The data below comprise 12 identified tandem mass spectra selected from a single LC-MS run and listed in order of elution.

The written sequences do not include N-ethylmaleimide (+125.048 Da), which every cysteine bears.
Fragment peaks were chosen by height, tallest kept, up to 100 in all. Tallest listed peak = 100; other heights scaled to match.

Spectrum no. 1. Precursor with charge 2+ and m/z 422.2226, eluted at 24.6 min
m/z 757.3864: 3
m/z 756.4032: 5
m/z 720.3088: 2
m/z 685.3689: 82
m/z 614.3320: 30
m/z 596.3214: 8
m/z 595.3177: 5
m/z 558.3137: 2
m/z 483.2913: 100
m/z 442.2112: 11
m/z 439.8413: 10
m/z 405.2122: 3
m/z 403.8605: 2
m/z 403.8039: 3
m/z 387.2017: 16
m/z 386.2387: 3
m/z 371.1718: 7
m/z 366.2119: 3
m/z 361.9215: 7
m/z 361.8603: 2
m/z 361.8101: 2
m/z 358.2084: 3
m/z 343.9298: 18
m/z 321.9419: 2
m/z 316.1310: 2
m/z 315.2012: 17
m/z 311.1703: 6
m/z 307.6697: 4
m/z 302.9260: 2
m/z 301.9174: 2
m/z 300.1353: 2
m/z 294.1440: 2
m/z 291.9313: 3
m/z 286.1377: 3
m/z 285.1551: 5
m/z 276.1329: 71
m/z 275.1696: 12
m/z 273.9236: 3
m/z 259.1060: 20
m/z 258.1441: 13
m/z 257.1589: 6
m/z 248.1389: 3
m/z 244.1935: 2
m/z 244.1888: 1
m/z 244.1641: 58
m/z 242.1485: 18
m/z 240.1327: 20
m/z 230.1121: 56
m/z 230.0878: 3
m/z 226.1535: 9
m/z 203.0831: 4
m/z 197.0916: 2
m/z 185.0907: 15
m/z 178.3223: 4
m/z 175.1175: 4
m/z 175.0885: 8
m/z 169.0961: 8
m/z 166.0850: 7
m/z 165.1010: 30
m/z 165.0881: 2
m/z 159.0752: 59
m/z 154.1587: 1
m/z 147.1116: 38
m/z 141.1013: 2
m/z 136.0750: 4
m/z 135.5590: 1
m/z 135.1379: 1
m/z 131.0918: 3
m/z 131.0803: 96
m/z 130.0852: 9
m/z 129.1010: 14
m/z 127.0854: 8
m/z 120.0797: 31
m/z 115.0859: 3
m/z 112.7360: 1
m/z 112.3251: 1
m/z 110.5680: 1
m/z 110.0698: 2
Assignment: SAAMPAAPK
Est. probability: 0.99
Precursor mass error: -1.6 ppm
Peak assignments:
- 147.1116: y1
- 244.1641: y2
- 315.2012: y3
- 386.2387: y4
- 483.2913: y5
- 242.1485: y5^2+
- 614.3320: y6
- 307.6697: y6^2+
- 685.3689: y7
- 756.4032: y8
- 159.0752: b2
- 230.1121: b3
- 129.1010: y1-18
- 130.0852: y1-17
- 226.1535: y2-18
- 131.0803: a2
- 141.1013: int(PA-28)
- 169.0961: int(PA)
- 175.0885: int(AM-28)
- 203.0831: int(AM)
- 240.1327: int(PAA)
- 300.1353: int(AMP)
- 371.1718: int(AAMP)

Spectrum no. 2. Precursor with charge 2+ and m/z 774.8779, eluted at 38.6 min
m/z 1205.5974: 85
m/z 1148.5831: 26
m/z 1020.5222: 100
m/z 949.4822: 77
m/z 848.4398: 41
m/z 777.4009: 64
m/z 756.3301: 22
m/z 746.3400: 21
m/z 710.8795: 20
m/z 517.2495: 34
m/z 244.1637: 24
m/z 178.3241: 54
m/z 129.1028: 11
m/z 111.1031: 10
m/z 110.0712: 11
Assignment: AGNTGQATAFINGGNR
Est. probability: 0.90
Precursor mass error: -1.8 ppm
Peak assignments:
- 517.2495: y5
- 777.4009: y7
- 848.4398: y8
- 949.4822: y9
- 1020.5222: y10
- 1148.5831: y11
- 1205.5974: y12

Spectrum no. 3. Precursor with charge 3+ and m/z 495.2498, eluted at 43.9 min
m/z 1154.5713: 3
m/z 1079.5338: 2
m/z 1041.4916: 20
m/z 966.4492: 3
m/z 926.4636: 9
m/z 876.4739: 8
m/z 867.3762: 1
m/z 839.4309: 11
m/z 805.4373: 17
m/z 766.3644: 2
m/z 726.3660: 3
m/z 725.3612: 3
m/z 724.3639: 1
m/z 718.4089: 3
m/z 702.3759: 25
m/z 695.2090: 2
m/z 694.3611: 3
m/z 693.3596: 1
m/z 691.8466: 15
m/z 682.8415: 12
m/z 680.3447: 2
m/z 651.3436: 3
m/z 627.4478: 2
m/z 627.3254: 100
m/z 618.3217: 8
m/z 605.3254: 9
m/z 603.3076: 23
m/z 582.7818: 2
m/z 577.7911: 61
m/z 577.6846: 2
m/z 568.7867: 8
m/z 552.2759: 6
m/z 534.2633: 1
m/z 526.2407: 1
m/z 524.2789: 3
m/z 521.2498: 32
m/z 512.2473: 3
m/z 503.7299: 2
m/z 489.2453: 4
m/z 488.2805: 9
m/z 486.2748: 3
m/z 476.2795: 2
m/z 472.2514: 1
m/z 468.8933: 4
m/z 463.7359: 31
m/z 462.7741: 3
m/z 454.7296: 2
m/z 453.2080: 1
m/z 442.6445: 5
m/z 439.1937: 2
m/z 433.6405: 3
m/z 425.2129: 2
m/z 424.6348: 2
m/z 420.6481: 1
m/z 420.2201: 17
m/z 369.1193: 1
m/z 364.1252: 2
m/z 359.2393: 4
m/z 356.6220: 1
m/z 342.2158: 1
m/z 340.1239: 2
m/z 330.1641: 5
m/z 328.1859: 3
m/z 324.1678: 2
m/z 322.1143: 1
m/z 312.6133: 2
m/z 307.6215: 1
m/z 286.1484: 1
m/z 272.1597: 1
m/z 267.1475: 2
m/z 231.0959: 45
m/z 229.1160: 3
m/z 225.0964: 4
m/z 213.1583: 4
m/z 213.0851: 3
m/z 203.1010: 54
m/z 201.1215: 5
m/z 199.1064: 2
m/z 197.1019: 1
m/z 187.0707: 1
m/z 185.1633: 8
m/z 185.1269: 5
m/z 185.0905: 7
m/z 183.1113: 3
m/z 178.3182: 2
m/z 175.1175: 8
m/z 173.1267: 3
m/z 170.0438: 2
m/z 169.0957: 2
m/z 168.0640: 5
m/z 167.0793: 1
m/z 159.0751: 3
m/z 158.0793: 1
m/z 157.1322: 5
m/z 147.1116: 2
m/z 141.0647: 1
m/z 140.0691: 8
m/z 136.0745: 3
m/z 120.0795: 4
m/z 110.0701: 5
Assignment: TEVLDSHVDEAIR
Est. probability: 0.99
Precursor mass error: -2.6 ppm
Peak assignments:
- 175.1175: y1
- 359.2393: y3
- 488.2805: y4
- 603.3076: y5
- 702.3759: y6
- 839.4309: y7
- 420.2201: y7^2+
- 926.4636: y8
- 463.7359: y8^2+
- 1041.4916: y9
- 521.2498: y9^2+
- 1154.5713: y10
- 577.7911: y10^2+
- 627.3254: y11^2+
- 691.8466: y12^2+
- 231.0959: b2
- 330.1641: b3
- 342.2158: y3-17
- 454.7296: y8-18^2+
- 512.2473: y9-18^2+
- 568.7867: y10-18^2+
- 618.3217: y11-18^2+
- 682.8415: y12-18^2+
- 213.0851: b2-18
- 203.1010: a2
- 489.2453: p-18^3+
- 157.1322: int(AI-28)
- 185.1269: int(AI)
- 185.1633: int(VL-28)
- 197.1019: int(SH-28)
- 201.1215: int(EV-28)
- 213.1583: int(VL)
- 225.0964: int(SH)
- 229.1160: int(EV)
- 322.1143: int(DSH-18)
- 324.1678: int(SHV)
- 328.1859: int(VLD)
- 340.1239: int(DSH)
- 439.1937: int(DSHV)
- 453.2080: int(LDSH)
- 110.0701: imm. H

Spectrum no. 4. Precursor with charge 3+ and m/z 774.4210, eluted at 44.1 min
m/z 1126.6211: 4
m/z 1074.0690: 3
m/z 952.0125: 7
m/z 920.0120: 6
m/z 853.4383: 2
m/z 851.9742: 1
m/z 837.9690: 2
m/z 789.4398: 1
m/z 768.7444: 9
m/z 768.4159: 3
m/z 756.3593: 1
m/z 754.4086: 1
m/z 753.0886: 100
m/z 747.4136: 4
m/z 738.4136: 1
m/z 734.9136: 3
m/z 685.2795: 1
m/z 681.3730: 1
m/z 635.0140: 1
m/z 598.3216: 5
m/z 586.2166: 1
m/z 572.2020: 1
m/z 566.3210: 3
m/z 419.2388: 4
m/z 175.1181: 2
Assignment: YVRPPIVVSDVSRPHPM[+15.9949]TVR
Est. probability: 0.90
Precursor mass error: -2.7 ppm
Peak assignments:
- 175.1181: y1
- 853.4383: y7
- 598.3216: y10^2+
- 952.0125: y17^2+
- 635.0140: y17^3+
- 419.2388: b3
- 1126.6211: b10
- 734.9136: b13^2+
- 851.9742: b15^2+
- 1074.0690: b19^2+
- 789.4398: y7-64
- 566.3210: y10-64^2+
- 920.0120: y17-64^2+
- 753.0886: p-64^3+
- 768.4159: p-18^3+
- 768.7444: p-17^3+

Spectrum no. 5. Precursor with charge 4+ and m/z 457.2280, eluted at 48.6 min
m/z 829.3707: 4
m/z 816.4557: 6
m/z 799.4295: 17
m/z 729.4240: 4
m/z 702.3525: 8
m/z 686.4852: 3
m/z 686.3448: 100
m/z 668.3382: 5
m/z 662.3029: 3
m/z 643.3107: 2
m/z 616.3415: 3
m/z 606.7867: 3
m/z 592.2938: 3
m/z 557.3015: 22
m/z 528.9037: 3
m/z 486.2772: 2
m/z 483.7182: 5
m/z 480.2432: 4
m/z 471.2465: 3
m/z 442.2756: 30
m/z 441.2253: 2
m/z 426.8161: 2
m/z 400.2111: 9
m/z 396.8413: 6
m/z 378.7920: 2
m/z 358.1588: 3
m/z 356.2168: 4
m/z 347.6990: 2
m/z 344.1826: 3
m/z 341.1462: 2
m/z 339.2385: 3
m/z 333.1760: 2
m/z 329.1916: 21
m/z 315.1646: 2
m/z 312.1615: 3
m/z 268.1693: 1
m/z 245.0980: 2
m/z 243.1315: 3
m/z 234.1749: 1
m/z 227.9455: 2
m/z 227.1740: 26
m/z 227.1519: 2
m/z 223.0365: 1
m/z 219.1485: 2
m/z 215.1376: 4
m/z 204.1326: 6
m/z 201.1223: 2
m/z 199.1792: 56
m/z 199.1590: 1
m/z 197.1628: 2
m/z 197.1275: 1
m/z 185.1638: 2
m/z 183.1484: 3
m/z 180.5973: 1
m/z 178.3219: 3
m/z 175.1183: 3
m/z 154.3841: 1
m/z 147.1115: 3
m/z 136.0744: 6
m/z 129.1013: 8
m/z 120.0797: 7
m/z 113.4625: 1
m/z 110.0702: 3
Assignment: KIPM[+15.9949]QVFHDAYFEGK
Est. probability: 0.90
Precursor mass error: -2.2 ppm
Peak assignments:
- 147.1115: y1
- 204.1326: y2
- 333.1760: y3
- 480.2432: y4
- 643.3107: y5
- 829.3707: y7
- 483.7182: y8^2+
- 606.7867: y10^2+
- 528.9037: y13^3+
- 339.2385: b3
- 486.2772: b4
- 592.2938: b10^2+
- 129.1013: y1-18
- 315.1646: y3-18
- 662.3029: y11-17^2+
- 441.2253: p-64^4+
- 110.0702: imm. H
- 120.0797: imm. F
- 136.0744: imm. Y

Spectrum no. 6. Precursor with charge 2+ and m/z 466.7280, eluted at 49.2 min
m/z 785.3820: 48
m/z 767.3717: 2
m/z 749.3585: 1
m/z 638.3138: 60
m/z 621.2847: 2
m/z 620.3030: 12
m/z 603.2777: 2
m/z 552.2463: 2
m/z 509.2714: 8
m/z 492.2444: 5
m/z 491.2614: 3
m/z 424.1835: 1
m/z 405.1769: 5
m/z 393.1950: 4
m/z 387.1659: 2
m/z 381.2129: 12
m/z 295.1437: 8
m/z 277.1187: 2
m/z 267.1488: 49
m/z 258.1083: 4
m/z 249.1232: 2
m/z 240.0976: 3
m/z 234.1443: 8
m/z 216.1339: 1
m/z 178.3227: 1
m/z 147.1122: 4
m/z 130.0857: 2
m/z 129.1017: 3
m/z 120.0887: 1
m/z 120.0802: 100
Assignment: FFEQFSK
Est. probability: 0.99
Precursor mass error: -2.7 ppm
Peak assignments:
- 147.1122: y1
- 234.1443: y2
- 381.2129: y3
- 509.2714: y4
- 638.3138: y5
- 785.3820: y6
- 393.1950: y6^2+
- 295.1437: b2
- 424.1835: b3
- 552.2463: b4
- 129.1017: y1-18
- 130.0857: y1-17
- 216.1339: y2-18
- 491.2614: y4-18
- 492.2444: y4-17
- 620.3030: y5-18
- 621.2847: y5-17
- 767.3717: y6-18
- 267.1488: a2
- 240.0976: int(EQ-18)
- 249.1232: int(FE-28)
- 258.1083: int(EQ)
- 277.1187: int(FE)
- 387.1659: int(FEQ-18)
- 405.1769: int(FEQ)
- 120.0802: imm. F

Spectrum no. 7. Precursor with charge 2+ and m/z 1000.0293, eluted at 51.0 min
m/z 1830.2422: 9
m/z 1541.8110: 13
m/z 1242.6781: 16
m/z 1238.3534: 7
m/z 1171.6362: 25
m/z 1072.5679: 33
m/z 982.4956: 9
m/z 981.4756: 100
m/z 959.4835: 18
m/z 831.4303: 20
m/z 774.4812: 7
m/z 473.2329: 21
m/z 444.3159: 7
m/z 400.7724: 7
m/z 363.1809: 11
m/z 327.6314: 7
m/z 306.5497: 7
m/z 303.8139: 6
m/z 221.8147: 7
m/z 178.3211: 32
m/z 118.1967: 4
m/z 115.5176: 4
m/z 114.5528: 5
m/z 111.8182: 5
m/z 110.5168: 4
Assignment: IAATTGGGGAAVLQGEAVQATR
Est. probability: 0.90
Precursor mass error: -2.7 ppm; Taxon: Rhodotorula toruloides
Peak assignments:
- 831.4303: y8
- 959.4835: y9
- 1072.5679: y10
- 1171.6362: y11
- 1242.6781: y12
- 1541.8110: y17

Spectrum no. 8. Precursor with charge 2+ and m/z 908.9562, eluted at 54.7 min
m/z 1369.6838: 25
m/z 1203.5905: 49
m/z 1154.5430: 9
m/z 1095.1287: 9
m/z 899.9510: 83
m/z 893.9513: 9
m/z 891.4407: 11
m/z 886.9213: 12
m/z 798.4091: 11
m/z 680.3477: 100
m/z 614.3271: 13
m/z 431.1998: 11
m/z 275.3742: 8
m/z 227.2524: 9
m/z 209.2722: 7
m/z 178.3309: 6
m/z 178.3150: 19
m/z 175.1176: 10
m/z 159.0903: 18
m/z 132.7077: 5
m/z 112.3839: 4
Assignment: LTQDRPSQSGWLWSR
Est. probability: 0.90
Precursor mass error: -2.1 ppm
Peak assignments:
- 175.1176: y1
- 891.4407: y7
- 1203.5905: y10
- 680.3477: y11^2+
- 614.3271: b5
- 798.4091: b7
- 1369.6838: b12
- 431.1998: y3-17
- 899.9510: p-18^2+
- 159.0903: imm. W

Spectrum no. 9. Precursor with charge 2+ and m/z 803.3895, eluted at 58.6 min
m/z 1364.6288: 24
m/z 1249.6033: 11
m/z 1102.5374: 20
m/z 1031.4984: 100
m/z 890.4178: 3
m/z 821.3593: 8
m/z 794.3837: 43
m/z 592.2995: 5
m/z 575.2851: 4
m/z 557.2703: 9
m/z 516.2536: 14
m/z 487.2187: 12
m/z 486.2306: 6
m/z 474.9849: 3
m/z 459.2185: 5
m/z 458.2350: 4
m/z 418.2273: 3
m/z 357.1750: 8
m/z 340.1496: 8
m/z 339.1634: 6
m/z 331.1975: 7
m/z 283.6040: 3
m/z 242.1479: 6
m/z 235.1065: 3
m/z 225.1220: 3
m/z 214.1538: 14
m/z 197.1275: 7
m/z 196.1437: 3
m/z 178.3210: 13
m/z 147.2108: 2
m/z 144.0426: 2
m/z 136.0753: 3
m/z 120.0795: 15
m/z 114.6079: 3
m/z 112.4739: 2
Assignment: QLDFAPLNDSSSPSK
Est. probability: 0.99
Precursor mass error: -2.3 ppm
Peak assignments:
- 331.1975: y3
- 418.2273: y4
- 592.2995: y6
- 821.3593: y8
- 1031.4984: y10
- 516.2536: y10^2+
- 1102.5374: y11
- 1249.6033: y12
- 1364.6288: y13
- 242.1479: b2
- 357.1750: b3
- 575.2851: b5
- 459.2185: y9-17^2+
- 225.1220: b2-17
- 339.1634: b3-18
- 340.1496: b3-17
- 486.2306: b4-18
- 487.2187: b4-17
- 557.2703: b5-18
- 214.1538: a2
- 794.3837: p-18^2+
- 120.0795: imm. F

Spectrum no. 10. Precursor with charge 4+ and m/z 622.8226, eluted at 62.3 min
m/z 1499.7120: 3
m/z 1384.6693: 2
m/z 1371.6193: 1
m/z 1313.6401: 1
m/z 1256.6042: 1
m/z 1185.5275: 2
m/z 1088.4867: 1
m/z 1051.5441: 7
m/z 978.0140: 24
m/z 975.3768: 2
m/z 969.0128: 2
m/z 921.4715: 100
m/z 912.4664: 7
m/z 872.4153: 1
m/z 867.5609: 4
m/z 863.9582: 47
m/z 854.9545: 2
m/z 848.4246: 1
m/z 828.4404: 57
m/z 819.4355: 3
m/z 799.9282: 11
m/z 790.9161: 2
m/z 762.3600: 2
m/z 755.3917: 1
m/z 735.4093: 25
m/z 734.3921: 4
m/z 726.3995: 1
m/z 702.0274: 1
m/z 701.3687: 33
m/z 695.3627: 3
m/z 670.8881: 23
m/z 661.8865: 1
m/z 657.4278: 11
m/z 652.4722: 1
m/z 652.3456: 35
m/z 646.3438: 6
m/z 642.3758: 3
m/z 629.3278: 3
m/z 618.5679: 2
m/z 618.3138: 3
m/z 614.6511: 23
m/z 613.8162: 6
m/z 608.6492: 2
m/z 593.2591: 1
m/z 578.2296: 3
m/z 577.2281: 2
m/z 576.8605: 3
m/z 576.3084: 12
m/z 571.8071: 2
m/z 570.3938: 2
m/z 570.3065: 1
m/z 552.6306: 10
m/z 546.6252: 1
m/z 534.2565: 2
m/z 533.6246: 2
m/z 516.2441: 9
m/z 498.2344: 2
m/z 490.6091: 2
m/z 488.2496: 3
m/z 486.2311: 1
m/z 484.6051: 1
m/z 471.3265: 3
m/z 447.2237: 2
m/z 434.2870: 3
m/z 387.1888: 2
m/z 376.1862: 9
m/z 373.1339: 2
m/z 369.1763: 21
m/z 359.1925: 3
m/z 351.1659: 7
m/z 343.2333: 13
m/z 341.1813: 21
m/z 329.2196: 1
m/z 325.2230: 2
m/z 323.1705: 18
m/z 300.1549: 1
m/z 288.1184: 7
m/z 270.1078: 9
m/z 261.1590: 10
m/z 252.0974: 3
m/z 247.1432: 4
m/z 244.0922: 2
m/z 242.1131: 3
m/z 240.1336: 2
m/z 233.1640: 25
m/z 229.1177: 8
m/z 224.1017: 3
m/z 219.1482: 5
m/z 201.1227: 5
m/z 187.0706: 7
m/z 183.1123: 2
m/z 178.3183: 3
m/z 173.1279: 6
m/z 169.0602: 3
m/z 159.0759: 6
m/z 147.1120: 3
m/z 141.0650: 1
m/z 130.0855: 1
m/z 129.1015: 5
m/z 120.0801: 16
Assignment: EGTVFLDAGEEGMREPISVKPVK
Est. probability: 0.99
Precursor mass error: -2.7 ppm; Taxon: Rhodotorula toruloides
Peak assignments:
- 147.1120: y1
- 343.2333: y3
- 471.3265: y4
- 570.3938: y5
- 657.4278: y6
- 329.2196: y6^2+
- 867.5609: y8
- 434.2870: y8^2+
- 576.8605: y10^2+
- 642.3758: y11^2+
- 670.8881: y12^2+
- 735.4093: y13^2+
- 490.6091: y13^3+
- 799.9282: y14^2+
- 533.6246: y14^3+
- 828.4404: y15^2+
- 552.6306: y15^3+
- 863.9582: y16^2+
- 576.3084: y16^3+
- 921.4715: y17^2+
- 614.6511: y17^3+
- 978.0140: y18^2+
- 652.3456: y18^3+
- 1051.5441: y19^2+
- 701.3687: y19^3+
- 734.3921: y20^3+
- 187.0706: b2
- 288.1184: b3
- 387.1888: b4
- 534.2565: b5
- 762.3600: b7
- 129.1015: y1-18
- 130.0855: y1-17
- 325.2230: y3-18
- 661.8865: y12-18^2+
- 726.3995: y13-18^2+
- 819.4355: y15-18^2+
- 854.9545: y16-18^2+
- 912.4664: y17-18^2+
- 969.0128: y18-18^2+
- 169.0602: b2-18
- 270.1078: b3-18
- 369.1763: b4-18
- 516.2441: b5-18
- 629.3278: b6-18
- 872.4153: b9-18
- 159.0759: a2
- 359.1925: a4
- 618.3138: p-18^4+
- 618.5679: p-17^4+
- 173.1279: int(TV-28)
- 183.1123: int(TV-18)
- 201.1227: int(TV)
- 219.1482: int(VF-28)
- 229.1177: int(LD)
- 233.1640: int(FL-28)
- 244.0922: int(DAG)
- 247.1432: int(VF)
- 261.1590: int(FL)
- 300.1549: int(LDA)
- 373.1339: int(DAGE)
- 376.1862: int(FLD)
- 447.2237: int(FLDA)
- 120.0801: imm. F

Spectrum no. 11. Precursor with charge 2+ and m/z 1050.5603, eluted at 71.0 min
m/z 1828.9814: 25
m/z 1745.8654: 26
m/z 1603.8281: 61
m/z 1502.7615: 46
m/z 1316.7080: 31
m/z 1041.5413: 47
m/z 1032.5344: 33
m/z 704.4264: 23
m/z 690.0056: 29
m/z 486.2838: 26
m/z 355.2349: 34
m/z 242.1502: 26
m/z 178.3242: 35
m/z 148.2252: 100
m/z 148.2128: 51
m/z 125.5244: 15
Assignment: QLIAATGESQNSEDAVIILK
Est. probability: 0.90
Precursor mass error: -2.4 ppm; Taxon: Rhodotorula toruloides
Peak assignments:
- 1316.7080: y12
- 1502.7615: y14
- 1603.8281: y15
- 1745.8654: y17
- 242.1502: b2
- 355.2349: b3
- 1041.5413: p-18^2+

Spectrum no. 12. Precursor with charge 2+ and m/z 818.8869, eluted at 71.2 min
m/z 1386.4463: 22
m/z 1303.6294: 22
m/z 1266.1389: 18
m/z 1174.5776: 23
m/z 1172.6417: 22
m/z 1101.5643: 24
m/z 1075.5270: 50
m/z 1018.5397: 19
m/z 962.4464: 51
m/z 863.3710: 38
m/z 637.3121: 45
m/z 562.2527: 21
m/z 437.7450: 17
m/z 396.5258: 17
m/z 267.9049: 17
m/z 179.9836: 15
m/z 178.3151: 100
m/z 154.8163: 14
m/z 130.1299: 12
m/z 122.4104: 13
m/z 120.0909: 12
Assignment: DFAEVIVANDDDSVK
Est. probability: 0.90
Precursor mass error: -2.2 ppm; Taxon: Rhodotorula toruloides
Peak assignments:
- 863.3710: y8
- 962.4464: y9
- 1075.5270: y10
- 1174.5776: y11
- 1303.6294: y12
- 562.2527: b5

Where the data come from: The study's record names Yarrowia lipolytica and Rhodotorula toruloides. Sample details: strain: IFO0880; material: cells; method: label-free data-dependent acquisition, Orbitrap Fusion Lumos. The protein sample was treated with trypsin for digestion. For these spectra the fragmentation method was HCD.